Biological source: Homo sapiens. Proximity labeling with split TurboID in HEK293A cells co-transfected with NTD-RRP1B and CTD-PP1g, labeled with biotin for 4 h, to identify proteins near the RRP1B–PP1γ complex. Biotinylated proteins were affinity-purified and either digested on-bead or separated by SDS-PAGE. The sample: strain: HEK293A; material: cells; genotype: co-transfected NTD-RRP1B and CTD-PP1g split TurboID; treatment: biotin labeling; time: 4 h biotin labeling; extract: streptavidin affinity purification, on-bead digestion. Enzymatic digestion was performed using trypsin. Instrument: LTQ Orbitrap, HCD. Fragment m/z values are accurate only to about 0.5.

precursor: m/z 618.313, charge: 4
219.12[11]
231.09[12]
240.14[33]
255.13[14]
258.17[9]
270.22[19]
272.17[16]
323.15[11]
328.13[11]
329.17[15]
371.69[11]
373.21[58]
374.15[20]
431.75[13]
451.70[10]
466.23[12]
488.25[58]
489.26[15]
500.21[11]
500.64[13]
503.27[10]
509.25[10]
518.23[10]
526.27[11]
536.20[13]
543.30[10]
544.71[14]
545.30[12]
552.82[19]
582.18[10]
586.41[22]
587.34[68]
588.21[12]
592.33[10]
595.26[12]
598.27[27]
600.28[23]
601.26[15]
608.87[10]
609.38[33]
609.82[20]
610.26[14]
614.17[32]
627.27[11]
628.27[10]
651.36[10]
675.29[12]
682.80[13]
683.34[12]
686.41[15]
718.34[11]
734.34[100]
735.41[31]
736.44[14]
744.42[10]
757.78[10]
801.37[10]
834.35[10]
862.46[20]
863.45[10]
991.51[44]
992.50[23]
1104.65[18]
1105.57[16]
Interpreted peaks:
- 734.34: y6
- 587.34: y5
- 488.25: y4
- 373.21: y3
- 991.51: y8
- 609.38: y10^2
- 614.17: prec-H2O^4
- 735.41: y6 M+1
- 992.50: y8 M+1
- 374.15: y3 M+1
- 862.46: y7
- 552.82: y9^2
- 1104.65: y9
- 272.17: y2
- 1105.57: y9 M+1
- 489.26: y4 M+1
- 329.17: b3
- 255.13: y2-NH3
- 682.80: y11^2
- 431.75: y7^2
- 588.21: y5 M+1
- 627.27: b11^2
- 718.34: y12^2
- 526.27: b5-H2O
- 863.45: y7 M+1
Plausible peptides:
1. EAKKSFNDDAM[Oxidation]LIEKFVDTPR, 0.99
Modifications: oxidation on M11; Formula: C108H172N28O36S; Matched intensity: 57%; Bonds covered: 12 of 20; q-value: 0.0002; Protein: Methylcrotonoyl-CoA carboxylase subunit alpha, mitochondrial (MCCC1, Q96RQ3); Residues: 234-254; Taxon: Homo sapiens; Measured neutral mass: 2469.223 Da; Order not shown by the fragments: E1-K3, K4-D9, P20-R21